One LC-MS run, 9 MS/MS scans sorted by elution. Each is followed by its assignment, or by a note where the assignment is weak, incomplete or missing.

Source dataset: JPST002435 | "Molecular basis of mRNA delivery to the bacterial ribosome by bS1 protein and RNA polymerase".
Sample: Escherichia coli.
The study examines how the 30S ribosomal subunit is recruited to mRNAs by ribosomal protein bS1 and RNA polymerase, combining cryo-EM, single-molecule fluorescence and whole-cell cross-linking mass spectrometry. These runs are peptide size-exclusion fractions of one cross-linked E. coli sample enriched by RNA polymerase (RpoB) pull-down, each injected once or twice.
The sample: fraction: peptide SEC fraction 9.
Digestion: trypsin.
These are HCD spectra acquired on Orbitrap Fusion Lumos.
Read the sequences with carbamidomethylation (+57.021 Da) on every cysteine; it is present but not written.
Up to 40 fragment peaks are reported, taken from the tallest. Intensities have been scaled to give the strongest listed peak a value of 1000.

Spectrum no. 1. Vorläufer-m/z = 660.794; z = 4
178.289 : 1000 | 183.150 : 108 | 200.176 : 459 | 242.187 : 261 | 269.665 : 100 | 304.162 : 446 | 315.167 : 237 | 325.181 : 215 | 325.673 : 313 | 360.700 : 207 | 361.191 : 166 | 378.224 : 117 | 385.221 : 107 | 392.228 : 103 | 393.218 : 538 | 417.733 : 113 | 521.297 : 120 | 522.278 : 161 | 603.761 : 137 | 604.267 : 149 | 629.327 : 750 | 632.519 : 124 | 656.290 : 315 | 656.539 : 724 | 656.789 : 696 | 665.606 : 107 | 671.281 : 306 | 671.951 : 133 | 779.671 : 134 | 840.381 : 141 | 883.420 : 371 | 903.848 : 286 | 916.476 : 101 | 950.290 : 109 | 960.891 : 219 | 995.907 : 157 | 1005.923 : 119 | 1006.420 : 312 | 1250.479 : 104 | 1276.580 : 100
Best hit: RLN(deam)HQAISATHCCECGDPIDER
Estimated confidence: uncertain, 40%
Also possible: none found
Fragment assignments: [(304.16, "y2"), (315.17, "y5(2+)"), (325.67, "b5(2+)"), (361.19, "b6(2+)"), (385.22, "b3"), (417.73, "b7(2+)"), (522.28, "b4"), (629.33, "y5"), (656.29, "precursor-H2O(4+)"), (656.54, "precursor-NH3(4+)"), (656.79, "precursor-NH3(4+) isotope"), (671.28, "b17(3+)"), (779.67, "b20(3+)"), (840.38, "b14(2+)"), (903.85, "y15(2+)"), (995.91, "y17(2+)"), (1006.42, "b17(2+)"), (1250.48, "y10")]

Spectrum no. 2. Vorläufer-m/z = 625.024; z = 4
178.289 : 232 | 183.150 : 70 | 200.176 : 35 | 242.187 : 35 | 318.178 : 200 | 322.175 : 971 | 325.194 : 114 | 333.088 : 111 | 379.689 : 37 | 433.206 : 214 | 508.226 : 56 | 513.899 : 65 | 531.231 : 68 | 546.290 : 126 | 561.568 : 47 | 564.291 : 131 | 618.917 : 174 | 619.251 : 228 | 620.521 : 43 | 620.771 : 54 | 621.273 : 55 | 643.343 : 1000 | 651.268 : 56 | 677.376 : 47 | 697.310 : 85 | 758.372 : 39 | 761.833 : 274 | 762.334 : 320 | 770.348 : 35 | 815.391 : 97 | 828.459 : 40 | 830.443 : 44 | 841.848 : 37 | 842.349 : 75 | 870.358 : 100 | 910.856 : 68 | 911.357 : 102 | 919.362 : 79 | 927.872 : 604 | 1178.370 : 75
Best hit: LNHQAISATHCCECGDPIDE(me)R
Estimated confidence: probable, 85%
Also possible: none found
Fragment assignments: [(318.18, "y2"), (322.18, "y5(2+)"), (333.09, "internal CGD"), (379.69, "y6(2+)"), (433.21, "y3"), (508.23, "b13(3+)"), (546.29, "y4"), (561.57, "b14(3+)"), (564.29, "b5"), (618.92, "b16(3+)"), (619.25, "b16(3+) isotope"), (620.52, "precursor-H2O(4+)"), (620.77, "precursor-NH3(4+)"), (643.34, "y5"), (651.27, "b17(3+)"), (677.38, "b6"), (697.31, "b12(2+)"), (758.37, "y6"), (761.83, "b13(2+)"), (762.33, "b13(2+) isotope"), (815.39, "y7"), (841.85, "b14(2+)"), (842.35, "b14(2+) isotope"), (870.36, "b15(2+)"), (910.86, "y15(2+)"), (911.36, "y15(2+) isotope"), (919.36, "b16-NH3(2+)"), (927.87, "b16(2+)")]

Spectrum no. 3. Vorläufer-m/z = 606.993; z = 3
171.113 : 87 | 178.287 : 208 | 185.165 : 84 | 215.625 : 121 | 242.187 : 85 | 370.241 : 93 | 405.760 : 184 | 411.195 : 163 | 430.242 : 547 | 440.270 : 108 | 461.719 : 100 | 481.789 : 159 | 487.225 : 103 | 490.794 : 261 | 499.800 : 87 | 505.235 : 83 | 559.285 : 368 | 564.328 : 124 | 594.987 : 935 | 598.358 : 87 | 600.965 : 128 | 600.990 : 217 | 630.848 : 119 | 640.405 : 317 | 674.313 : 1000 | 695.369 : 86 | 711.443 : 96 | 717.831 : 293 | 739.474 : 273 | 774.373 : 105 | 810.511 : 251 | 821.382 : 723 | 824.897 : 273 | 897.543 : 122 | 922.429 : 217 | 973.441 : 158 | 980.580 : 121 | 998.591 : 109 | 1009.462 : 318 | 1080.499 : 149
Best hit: LVKGE(me)VVASTFDEPASR
Estimated confidence: favoured, 75%
Also possible: LVK(me)GEVVASTFDEPASR (outside chance, 15%)
The doubt is over which residue is modified.
Fragment assignments (best match): [(171.11, "internal VA"), (185.17, "a2"), (215.63, "y4(2+)"), (370.24, "b7(2+)"), (405.76, "b8(2+)"), (411.20, "y7(2+)"), (430.24, "y4"), (440.27, "b9-H2O(2+)"), (461.72, "y8(2+)"), (490.79, "b10-H2O(2+)"), (499.80, "b10(2+)"), (505.24, "y9(2+)"), (559.29, "y5"), (564.33, "b11-H2O(2+)"), (600.99, "precursor-H2O(3+)"), (630.85, "b12(2+)"), (640.41, "b6"), (674.31, "y6"), (695.37, "b13(2+)"), (739.47, "b7"), (810.51, "b8"), (821.38, "y7"), (897.54, "b9"), (922.43, "y8"), (980.58, "b10-H2O"), (998.59, "b10"), (1009.46, "y9"), (1080.50, "y10")]

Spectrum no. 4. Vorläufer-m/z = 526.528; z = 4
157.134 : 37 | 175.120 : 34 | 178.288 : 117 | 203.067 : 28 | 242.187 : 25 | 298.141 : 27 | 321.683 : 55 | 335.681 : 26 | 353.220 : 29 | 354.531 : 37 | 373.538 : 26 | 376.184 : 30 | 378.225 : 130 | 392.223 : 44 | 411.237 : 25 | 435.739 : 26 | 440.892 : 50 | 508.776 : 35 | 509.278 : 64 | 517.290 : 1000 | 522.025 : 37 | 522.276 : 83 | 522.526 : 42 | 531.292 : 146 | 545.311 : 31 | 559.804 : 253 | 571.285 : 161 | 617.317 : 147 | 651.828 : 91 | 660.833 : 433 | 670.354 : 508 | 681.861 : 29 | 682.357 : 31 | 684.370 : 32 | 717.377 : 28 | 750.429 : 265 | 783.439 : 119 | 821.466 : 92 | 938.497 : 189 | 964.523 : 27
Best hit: VE(me)RGDVISDGPE(me)APHDILR
Estimated confidence: uncertain, 45%
Also possible: VER(me)GDVISDGPE(me)APHDILR (outside chance, 25%); VERGD(me)VISDGPE(me)APHDILR (outside chance, 20%)
The doubt is over which residue is modified.
Fragment assignments (best match): [(175.12, "y1"), (203.07, "internal SD"), (298.14, "internal GPE(me)"), (335.68, "b6(2+)"), (354.53, "y9(3+)"), (373.54, "y10(3+)"), (392.22, "b7(2+)"), (411.24, "y7(2+)"), (435.74, "b8(2+)"), (440.89, "y12(3+)"), (522.03, "precursor-H2O(4+)"), (522.28, "precursor-NH3(4+)"), (522.53, "precursor-NH3(4+) isotope"), (531.29, "y9(2+)"), (559.80, "y10(2+)"), (571.29, "b5"), (617.32, "y11(2+)"), (651.83, "y12-H2O(2+)"), (660.83, "y12(2+)"), (670.35, "b6"), (717.38, "y13(2+)"), (750.43, "y6"), (783.44, "b7"), (821.47, "y7"), (964.52, "y8")]

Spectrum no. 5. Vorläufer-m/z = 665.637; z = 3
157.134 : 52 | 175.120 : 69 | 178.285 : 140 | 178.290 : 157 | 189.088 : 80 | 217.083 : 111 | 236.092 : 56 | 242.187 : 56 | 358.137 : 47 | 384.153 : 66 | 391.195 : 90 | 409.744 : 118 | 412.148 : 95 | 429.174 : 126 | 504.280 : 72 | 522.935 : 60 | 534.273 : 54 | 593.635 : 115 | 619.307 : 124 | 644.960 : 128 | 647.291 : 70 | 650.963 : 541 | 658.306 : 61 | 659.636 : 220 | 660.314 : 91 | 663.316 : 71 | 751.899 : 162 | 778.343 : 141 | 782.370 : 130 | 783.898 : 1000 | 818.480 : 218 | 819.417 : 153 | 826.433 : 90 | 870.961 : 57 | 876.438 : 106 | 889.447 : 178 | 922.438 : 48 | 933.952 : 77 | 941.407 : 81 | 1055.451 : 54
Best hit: LKDGEDPGYTLYDLSER + an aluminium ion in place of three protons (+23.958 Da) (site open)
Estimated confidence: uncertain, 40%
Also possible: none found
Fragment assignments: [(175.12, "y1"), (242.19, "b2"), (391.20, "y3"), (504.28, "y4"), (619.31, "y5"), (659.64, "precursor-H2O(3+)"), (782.37, "y6"), (941.41, "y16(2+)")]

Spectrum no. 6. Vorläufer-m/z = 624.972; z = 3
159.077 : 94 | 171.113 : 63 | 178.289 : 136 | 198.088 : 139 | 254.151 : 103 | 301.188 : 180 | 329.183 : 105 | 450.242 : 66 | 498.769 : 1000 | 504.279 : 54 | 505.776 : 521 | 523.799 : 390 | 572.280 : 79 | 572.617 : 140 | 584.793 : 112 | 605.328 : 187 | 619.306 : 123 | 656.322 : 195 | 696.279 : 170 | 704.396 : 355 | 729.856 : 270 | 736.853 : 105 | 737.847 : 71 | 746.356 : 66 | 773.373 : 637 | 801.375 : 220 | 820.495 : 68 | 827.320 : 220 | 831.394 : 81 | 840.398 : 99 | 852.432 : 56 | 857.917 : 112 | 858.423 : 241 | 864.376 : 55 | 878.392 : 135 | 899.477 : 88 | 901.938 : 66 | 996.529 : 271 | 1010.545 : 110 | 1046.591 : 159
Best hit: unidentified

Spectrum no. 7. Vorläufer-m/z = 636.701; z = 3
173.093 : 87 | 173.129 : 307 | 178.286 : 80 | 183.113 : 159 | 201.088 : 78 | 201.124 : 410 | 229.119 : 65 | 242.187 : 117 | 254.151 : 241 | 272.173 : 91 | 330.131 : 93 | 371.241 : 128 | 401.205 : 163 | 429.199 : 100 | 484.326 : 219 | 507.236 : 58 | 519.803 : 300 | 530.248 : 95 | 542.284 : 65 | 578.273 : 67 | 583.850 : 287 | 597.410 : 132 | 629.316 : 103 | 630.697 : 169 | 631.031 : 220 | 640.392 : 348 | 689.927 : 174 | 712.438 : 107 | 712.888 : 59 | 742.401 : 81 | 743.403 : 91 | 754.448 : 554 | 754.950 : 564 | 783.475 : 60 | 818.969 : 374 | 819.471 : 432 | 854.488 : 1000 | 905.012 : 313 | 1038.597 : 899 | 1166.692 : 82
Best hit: unidentified

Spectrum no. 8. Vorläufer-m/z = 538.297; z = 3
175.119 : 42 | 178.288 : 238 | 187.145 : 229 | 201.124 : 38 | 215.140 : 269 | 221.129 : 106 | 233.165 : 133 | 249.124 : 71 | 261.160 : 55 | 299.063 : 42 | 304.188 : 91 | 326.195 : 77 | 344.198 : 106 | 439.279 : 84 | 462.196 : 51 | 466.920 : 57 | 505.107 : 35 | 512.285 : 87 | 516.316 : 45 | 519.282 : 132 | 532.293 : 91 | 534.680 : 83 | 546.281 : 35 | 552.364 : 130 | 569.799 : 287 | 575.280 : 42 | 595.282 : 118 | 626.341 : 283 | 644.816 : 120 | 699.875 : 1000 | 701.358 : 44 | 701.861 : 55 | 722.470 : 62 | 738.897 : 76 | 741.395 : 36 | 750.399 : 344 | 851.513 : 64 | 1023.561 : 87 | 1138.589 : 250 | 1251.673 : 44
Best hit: ITFIDGDEGILLHR(me)
Estimated confidence: favoured, 75%
Also possible: none found
Fragment assignments: [(187.15, "a2"), (215.14, "b2"), (221.13, "internal TF-CO"), (233.17, "internal FI-CO"), (249.12, "internal TF"), (261.16, "internal FI"), (326.20, "y2"), (344.20, "b3-H2O"), (439.28, "y3"), (466.92, "y12(3+)"), (512.29, "y9(2+)"), (532.29, "precursor-H2O(3+)"), (552.36, "y4"), (569.80, "y10(2+)"), (626.34, "y11(2+)"), (699.88, "y12(2+)"), (722.47, "y6"), (741.40, "y13-H2O(2+)"), (750.40, "y13(2+)"), (851.51, "y7"), (1023.56, "y9"), (1138.59, "y10"), (1251.67, "y11")]

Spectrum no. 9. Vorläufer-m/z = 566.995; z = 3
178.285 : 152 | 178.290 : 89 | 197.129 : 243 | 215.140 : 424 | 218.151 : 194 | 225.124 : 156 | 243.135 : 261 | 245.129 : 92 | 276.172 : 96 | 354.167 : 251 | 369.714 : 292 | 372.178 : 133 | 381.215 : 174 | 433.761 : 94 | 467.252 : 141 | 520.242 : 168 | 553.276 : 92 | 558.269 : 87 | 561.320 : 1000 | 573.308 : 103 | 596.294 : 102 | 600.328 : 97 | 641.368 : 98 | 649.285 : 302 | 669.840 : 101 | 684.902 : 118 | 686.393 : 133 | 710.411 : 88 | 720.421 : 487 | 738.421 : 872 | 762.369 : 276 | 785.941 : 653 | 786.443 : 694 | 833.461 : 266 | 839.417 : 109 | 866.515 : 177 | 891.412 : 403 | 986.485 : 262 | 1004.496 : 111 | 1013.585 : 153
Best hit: unknown